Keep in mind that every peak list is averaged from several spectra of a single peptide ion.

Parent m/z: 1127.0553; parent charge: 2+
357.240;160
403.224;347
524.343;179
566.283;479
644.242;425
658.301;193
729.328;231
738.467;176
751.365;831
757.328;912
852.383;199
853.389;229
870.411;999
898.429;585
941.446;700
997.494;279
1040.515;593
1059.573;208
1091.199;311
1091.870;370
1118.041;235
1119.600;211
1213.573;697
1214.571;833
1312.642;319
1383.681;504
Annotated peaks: 403.224 y3 | 566.283 y4 | 644.242 b6 | 729.328 a7 | 751.365 y6 | 757.328 b7 | 853.389 b8-NH3 | 870.411 b8 | 898.429 y7 | 941.446 b9 | 997.494 y8 | 1040.515 b10 | 1118.041 prec-H2O^2 | 1213.573 y10 | 1214.571 y10+i | 1312.642 y11 | 1383.681 y12
Hits:
- NVADEDLIAVSEVFGQYQQK (0.99)
Modifications: none; Elemental formula: C99H153N25O35; Monoisotopic mass: 2252.0961 Da; Explained intensity: 82%

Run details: Sample species: Zea mays. Ions fragmented via CID.